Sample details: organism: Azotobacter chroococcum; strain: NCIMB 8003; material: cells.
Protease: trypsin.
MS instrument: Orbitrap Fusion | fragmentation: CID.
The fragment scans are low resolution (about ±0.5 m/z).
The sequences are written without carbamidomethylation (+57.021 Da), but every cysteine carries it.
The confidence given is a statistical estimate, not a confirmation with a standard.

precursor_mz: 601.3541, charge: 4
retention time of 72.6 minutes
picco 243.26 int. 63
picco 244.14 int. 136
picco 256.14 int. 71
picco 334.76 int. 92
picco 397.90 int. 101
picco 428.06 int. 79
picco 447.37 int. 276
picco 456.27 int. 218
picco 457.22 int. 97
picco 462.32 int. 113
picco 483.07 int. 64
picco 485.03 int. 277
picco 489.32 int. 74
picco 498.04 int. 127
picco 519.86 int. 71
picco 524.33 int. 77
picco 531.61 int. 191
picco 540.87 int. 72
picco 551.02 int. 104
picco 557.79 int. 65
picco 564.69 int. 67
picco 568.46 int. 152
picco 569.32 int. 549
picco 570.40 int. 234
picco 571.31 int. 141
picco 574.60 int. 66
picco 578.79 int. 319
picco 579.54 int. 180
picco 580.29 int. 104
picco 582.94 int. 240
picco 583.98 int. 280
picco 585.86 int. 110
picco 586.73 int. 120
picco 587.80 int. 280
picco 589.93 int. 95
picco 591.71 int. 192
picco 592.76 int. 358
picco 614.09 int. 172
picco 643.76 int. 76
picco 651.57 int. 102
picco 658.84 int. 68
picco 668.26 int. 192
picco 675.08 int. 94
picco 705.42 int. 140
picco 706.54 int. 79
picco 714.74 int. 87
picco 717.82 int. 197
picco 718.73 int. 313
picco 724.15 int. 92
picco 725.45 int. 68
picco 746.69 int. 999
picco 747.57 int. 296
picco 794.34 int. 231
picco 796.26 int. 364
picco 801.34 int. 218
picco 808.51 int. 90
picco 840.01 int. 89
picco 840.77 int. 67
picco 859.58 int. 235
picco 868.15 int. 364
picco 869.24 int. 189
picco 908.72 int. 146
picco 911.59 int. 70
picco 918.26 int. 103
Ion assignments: 244.14 -> y2 +PK, 519.86 -> y9^2, 717.82 -> y12^2 +PWL, 746.69 -> y13^2 +G, 796.26 -> y14^2 +V, 868.15 -> y16^2 +GS, 569.32 -> b5, 668.26 -> b6 +V, 334.76 -> b6^2, 725.45 -> b7 +G, 911.59 -> b9 +SV, 794.34 -> b8-H2O, 524.33 -> b11-H2O^2, 456.27 -> b4 or b9^2, 570.40 -> b5 M+1
Peptide call: RGELLVGSVGPWLVDPLVRDPK
Confidence in the match: very high
Not ruled out: -
Formula: C110H180N30O30
Theoretical neutral mass: 2401.3482 Da
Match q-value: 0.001
Precursor neutral mass: 2401.387 Da